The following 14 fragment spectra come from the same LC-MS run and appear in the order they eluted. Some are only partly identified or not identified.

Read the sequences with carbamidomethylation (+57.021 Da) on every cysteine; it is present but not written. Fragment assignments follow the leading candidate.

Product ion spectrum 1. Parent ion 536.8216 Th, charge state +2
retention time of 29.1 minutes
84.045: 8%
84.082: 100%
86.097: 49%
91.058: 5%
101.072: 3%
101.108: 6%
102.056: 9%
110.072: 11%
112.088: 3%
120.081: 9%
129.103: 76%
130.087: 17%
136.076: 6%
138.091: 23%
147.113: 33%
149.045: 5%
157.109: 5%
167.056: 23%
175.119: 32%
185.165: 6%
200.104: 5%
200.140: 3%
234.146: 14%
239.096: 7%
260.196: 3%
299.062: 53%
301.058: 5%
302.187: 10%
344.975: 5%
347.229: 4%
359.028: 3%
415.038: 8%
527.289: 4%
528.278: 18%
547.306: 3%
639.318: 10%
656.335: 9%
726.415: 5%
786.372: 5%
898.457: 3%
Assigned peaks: 147.113 y1, 234.146 y2, 347.229 y3, 547.306 y5, 200.140 b2, 726.415 b7, 129.103 y1-H2O, 130.087 y1-NH3, 101.108 a1, 84.045 imm(E-H2O), 84.082 imm(K-NH3), 86.097 imm(L/I), 101.072 imm(Q), 102.056 imm(E)
Rank 1: KAQVVAELSK
Confidence in the match: confident
Mods: none | Observed mass: 1071.629 Da

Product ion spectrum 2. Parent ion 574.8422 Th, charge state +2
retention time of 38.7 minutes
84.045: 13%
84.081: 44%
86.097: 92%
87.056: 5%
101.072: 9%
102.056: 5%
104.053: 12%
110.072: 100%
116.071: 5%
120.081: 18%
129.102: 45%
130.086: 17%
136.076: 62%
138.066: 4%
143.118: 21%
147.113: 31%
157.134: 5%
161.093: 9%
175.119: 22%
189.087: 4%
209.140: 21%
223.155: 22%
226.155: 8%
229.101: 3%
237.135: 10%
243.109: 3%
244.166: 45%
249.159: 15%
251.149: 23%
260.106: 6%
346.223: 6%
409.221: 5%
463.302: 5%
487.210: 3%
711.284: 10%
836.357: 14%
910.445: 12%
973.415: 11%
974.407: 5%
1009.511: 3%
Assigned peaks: 147.113 y1, 244.166 y2, 251.149 b2, 463.302 b4, 129.102 y1-H2O, 130.086 y1-NH3, 226.155 y2-H2O, 346.223 b3-H2O, 223.155 a2, 243.109 int. QN, 84.045 imm(Q-NH3), 84.081 imm(K-NH3), 86.097 imm(L/I), 87.056 imm(N), 101.072 imm(Q), 110.072 imm(H)
Rank 1: HLLVQNSIPK
Confidence in the match: probable
Mods: none | Observed mass: 1147.670 Da

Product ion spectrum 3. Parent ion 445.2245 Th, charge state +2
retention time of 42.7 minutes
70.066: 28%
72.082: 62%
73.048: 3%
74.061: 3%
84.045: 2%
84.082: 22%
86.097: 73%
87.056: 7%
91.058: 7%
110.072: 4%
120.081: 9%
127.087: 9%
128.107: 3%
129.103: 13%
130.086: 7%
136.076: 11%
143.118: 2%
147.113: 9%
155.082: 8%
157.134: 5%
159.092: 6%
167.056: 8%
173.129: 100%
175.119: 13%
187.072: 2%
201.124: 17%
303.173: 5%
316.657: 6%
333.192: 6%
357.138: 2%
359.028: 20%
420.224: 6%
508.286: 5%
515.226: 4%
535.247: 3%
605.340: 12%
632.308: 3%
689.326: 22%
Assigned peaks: 147.113 y1, 333.192 y2, 420.224 y3, 535.247 y4, 632.308 y5, 316.657 y5(2+), 689.326 y6, 201.124 b2, 129.103 y1-H2O, 130.086 y1-NH3, 173.129 a2, 127.087 int. GP-CO, 155.082 int. GP, 70.066 imm(P), 84.082 imm(K-NH3), 86.097 imm(L/I), 159.092 imm(W)
Rank 1: SLGPDSWK
Confidence in the match: confident
Mods: none | Observed mass: 888.434 Da

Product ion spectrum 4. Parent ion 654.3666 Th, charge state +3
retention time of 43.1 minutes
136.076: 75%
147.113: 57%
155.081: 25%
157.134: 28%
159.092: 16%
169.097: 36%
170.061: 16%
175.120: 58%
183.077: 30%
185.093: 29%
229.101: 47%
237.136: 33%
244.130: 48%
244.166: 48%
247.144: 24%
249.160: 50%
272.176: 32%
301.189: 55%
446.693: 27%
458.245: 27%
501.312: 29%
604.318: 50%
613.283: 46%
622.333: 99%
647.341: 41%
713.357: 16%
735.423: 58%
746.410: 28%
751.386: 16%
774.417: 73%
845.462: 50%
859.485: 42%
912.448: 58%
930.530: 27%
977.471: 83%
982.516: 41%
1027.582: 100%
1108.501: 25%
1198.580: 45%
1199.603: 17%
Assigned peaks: 147.113 y1, 647.341 y5, 746.410 y6, 859.485 y7, 930.530 y8, 1027.582 y9, 237.136 b2, 622.333 b6, 735.423 b7, 604.318 b6-H2O
Rank 1: VHNASLIAQPALVENEKK
Confidence in the match: confident
Mods: none | Observed mass: 1960.078 Da

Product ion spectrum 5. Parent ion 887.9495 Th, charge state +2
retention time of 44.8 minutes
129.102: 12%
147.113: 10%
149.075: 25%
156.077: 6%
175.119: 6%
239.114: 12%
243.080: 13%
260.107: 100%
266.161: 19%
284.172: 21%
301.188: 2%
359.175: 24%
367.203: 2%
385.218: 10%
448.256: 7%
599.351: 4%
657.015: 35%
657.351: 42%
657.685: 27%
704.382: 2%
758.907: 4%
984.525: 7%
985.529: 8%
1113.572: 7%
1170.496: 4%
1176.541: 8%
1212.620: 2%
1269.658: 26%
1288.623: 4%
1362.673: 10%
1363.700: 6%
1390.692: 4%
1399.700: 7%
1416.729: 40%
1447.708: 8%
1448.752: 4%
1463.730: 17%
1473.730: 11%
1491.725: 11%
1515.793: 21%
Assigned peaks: 147.113 y1, 284.172 y2, 385.218 y3, 599.351 y5, 984.525 y8, 1113.572 y9, 1212.620 y10, 1269.658 y11, 1416.729 y12, 1515.793 y13, 260.107 b2, 359.175 b3, 1176.541 b10, 1390.692 b12, 1491.725 b13, 129.102 y1-H2O, 266.161 y2-H2O, 1399.700 y12-NH3, 243.080 b2-NH3, 1473.730 b13-H2O, 1463.730 a13, 239.114 int. TH, 985.529 y8+i
Rank 1: MQVFGVENRDTLTHK
Confidence in the match: confident
Mods: none | Observed mass: 1773.884 Da

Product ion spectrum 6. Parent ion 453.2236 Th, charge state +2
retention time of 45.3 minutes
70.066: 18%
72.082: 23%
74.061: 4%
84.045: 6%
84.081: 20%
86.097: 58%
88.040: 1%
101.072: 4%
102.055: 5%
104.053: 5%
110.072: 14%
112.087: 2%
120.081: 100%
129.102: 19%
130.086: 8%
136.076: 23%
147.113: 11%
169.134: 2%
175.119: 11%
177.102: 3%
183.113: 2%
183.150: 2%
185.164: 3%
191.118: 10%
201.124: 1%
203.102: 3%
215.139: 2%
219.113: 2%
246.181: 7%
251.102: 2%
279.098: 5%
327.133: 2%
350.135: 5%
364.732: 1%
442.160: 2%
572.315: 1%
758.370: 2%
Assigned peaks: 147.113 y1, 246.181 y2, 572.315 y4, 758.370 y6, 219.113 b2, 129.102 y1-H2O, 130.086 y1-NH3, 191.118 a2, 251.102 int. DY-CO, 279.098 int. DY, 327.133 int. YY, 350.135 int. ADY, 442.160 int. DYY, 72.082 imm(V), 84.081 imm(K-NH3), 88.040 imm(D), 120.081 imm(F), 136.076 imm(Y)
Rank 1: FADYYVK
Confidence in the match: confident
Mods: none | Observed mass: 904.433 Da

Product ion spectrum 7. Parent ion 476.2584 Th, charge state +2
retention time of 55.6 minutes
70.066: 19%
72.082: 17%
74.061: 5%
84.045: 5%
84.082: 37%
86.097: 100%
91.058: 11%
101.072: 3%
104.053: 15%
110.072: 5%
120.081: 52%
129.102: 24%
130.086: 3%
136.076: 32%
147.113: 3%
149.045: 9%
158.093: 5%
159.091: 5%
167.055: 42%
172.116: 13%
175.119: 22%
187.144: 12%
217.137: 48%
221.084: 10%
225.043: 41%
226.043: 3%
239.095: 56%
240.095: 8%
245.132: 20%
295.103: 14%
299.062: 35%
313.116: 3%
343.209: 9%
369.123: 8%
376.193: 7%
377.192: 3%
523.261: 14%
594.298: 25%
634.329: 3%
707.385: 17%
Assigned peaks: 175.119 y1, 376.193 y4, 523.261 y5, 594.298 y6, 707.385 y7, 245.132 b2, 158.093 y1-NH3, 217.137 a2, 86.097 imm(L/I), 104.053 imm(M), 120.081 imm(F)
Rank 1: MLIAFGSGR
Confidence in the match: confident
Mods: none | Observed mass: 950.502 Da

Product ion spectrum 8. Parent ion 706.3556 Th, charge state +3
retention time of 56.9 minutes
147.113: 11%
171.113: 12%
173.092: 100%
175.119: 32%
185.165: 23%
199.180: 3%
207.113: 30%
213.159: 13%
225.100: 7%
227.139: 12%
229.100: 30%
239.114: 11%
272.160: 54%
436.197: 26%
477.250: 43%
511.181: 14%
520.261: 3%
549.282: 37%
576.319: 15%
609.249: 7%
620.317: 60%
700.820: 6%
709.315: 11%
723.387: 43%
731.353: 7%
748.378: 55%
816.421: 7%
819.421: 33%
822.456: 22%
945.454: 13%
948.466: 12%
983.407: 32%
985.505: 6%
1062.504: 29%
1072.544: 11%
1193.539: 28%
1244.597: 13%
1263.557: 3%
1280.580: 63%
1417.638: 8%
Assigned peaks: 175.119 y1, 436.197 y3, 549.282 y4, 620.317 y5, 748.378 y6, 819.421 y7, 948.466 y8, 1062.504 y9, 1193.539 y10, 1280.580 y11, 1417.638 y12, 709.315 y12(2+), 173.092 b2, 272.160 b3, 731.353 y6-NH3, 1263.557 y11-NH3, 171.113 int. AV, 185.165 int. VI-CO, 213.159 int. VI, 225.100 int. HS, 239.114 int. TH
Rank 1: TAVILTTHSMNEAQALCTR
Confidence in the match: confident
Mods: only the fixed ones | Observed mass: 2116.045 Da

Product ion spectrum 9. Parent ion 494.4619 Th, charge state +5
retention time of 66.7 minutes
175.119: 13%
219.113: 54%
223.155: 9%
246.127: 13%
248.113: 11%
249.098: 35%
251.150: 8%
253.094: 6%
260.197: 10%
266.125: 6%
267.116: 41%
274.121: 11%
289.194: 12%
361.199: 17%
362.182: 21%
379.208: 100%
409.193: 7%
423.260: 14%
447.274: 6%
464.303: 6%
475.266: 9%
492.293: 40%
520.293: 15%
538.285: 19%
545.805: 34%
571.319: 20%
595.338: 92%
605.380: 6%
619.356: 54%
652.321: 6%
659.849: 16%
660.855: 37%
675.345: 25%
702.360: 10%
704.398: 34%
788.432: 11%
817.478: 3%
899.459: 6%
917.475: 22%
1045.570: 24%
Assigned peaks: 260.197 y2, 423.260 y3, 538.285 y4, 675.345 y5, 788.432 y6, 917.475 y7, 1045.570 y8, 659.849 y10(2+), 379.208 b3, 492.293 b4, 605.380 b5, 899.459 y7-H2O, 571.319 y9-NH3(2+), 361.199 b3-H2O, 362.182 b3-NH3, 475.266 b4-NH3, 223.155 int. HI-CO, 246.127 int. IC-CO, 251.150 int. HI, 253.094 int. HD, 266.125 int. QH, 274.121 int. IC
Rank 1: IQHIICTGNLCIKEIHDYLK
Confidence in the match: confident
Mods: only the fixed ones | Source protein: Vacuolar protein sorting-associated protein 29 (VPS29, Q9STT2) | Observed mass: 2467.273 Da

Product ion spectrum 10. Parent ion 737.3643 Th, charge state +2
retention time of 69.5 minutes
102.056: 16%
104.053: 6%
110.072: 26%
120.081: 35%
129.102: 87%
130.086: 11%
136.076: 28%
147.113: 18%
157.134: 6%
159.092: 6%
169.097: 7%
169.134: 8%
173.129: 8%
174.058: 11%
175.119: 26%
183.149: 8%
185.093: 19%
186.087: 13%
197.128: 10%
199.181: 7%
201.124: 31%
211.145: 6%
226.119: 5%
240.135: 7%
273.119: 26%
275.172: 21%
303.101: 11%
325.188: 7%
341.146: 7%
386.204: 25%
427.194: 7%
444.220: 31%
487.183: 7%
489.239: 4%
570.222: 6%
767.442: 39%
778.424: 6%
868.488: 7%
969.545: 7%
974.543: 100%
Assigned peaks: 175.119 y1, 444.220 y4, 767.442 y7, 868.488 y8, 969.545 y9, 174.058 b1, 303.101 b2, 273.119 y2-NH3, 427.194 y4-NH3, 487.183 b4-H2O, 102.056 imm(E), 104.053 imm(M)
Rank 1: (+42.01)-METTTTPLLPGDR
Confidence in the match: confident
Mods: acetylation on the N-terminus | Observed mass: 1472.714 Da

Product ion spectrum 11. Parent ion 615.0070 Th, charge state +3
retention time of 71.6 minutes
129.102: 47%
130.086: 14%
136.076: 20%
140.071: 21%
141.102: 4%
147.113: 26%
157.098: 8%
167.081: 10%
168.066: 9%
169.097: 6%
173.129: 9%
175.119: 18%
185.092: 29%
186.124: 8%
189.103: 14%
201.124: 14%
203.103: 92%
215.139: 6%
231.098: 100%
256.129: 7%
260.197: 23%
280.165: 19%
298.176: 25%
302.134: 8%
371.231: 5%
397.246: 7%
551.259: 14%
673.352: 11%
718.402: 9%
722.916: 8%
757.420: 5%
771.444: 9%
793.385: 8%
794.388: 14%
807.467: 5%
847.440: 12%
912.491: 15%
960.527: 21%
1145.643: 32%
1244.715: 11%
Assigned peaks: 147.113 y1, 260.197 y2, 718.402 y6, 847.440 y7, 960.527 y8, 1145.643 y10, 1244.715 y11, 722.916 y13(2+), 771.444 y14(2+), 231.098 b2, 302.134 b3, 129.102 y1-H2O, 130.086 y1-NH3, 371.231 y3-H2O, 203.103 a2, 141.102 int. AP-CO, 157.098 int. VG, 167.081 int. PS-H2O, 169.097 int. AP, 173.129 int. SL-CO, 185.092 int. PS, 186.124 int. GK, 201.124 int. SL, 256.129 int. APS, 280.165 int. PSL-H2O, 298.176 int. PSL, 397.246 int. PSLV
Rank 1: TEAPSLVGKLETEVEIK
Confidence in the match: confident
Mods: none | Observed mass: 1841.999 Da

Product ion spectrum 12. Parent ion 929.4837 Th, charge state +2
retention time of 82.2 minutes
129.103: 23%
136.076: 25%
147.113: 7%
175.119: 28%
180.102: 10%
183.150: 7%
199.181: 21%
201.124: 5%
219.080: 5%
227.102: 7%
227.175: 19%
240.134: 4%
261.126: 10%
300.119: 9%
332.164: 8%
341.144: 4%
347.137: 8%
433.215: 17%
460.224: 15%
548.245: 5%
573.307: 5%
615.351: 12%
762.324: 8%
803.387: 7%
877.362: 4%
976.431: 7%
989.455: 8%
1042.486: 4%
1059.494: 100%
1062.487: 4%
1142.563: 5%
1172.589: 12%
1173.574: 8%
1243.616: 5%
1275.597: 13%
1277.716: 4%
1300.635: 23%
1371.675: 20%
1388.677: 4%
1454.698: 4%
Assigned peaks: 175.119 y1, 1059.494 y9, 1243.616 y11, 1300.635 y12, 1371.675 y13, 227.175 b2, 615.351 b6, 199.181 a2, 219.080 int. M(+15.99)A, 240.134 int. PAA, 261.126 int. LM(+15.99), 332.164 int. LM(+15.99)A, 347.137 int. M(+15.99)AGA, 136.076 imm(Y)
Rank 1: IILM(+15.99)AGAIPAAMTYYSR
Confidence in the match: probable
Mods: oxidation on M4 | Observed mass: 1856.953 Da

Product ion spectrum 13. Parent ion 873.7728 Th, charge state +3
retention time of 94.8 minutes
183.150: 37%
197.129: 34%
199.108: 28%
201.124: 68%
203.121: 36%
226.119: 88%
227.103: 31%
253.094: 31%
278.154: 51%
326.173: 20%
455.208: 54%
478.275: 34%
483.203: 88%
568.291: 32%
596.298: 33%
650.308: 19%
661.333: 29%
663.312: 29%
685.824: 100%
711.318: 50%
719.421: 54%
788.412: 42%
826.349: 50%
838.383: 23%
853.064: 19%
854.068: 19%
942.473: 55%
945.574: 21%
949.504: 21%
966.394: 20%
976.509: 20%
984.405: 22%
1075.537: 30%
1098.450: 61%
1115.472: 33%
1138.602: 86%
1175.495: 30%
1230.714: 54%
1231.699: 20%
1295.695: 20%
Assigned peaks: 278.154 y2, 478.275 y4, 719.421 y6, 945.574 y8, 483.203 b4, 596.298 b5, 711.318 b6, 826.349 b7, 984.405 b9, 1098.450 b10, 663.312 b12(2+), 966.394 b9-H2O, 203.121 a2, 455.208 a4, 568.291 a5
Rank 1: VMDHLDDGTNKVM(+15.99)AMLIIQSIMK
Confidence in the match: possible
Other possibilities: VMDHLDDGTNKVMAM(+15.99)LIIQSIMK, possible
Too few site-determining ions to place the modification firmly.
Observed mass: 2618.297 Da

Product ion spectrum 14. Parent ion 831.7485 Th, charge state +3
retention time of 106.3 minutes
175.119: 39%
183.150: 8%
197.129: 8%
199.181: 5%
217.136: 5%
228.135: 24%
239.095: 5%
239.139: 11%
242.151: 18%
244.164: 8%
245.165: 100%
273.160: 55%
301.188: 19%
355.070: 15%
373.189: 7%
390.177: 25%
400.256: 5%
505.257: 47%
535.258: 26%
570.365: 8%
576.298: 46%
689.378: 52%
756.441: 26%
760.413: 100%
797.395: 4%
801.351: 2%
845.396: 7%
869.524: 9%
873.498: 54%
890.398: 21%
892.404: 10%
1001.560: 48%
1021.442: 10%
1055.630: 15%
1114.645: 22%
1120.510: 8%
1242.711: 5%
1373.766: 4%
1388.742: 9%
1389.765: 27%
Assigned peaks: 175.119 y1, 505.257 y4, 576.298 y5, 689.378 y6, 760.413 y7, 873.498 y8, 1001.560 y9, 1114.645 y10, 1373.766 y12, 390.177 b3, 890.398 b7, 1021.442 b8, 1120.510 b9, 228.135 int. NI, 242.151 int. LQ, 373.189 int. QML
Rank 1: FQNIEEEMVQMLQLALACVAR
Confidence in the match: confident
Mods: only the fixed ones | Observed mass: 2492.224 Da

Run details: This sample is of Arabidopsis thaliana origin. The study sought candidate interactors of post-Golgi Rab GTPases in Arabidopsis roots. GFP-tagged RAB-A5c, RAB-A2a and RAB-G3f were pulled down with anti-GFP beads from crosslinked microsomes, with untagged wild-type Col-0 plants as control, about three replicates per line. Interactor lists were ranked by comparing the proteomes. Recorded for this sample: strain: Col-0; material: roots; treatment: naphthyl acetic acid; dose: 5 µM; time: 3 days after treatment (17 days growth); medium: 0.3x Murashige and Skoog, 1% sucrose, liquid; extract: anti-GFP co-immunoprecipitation of crosslinked microsomes. For digestion, trypsin was used. The peptides were measured on Q Exactive.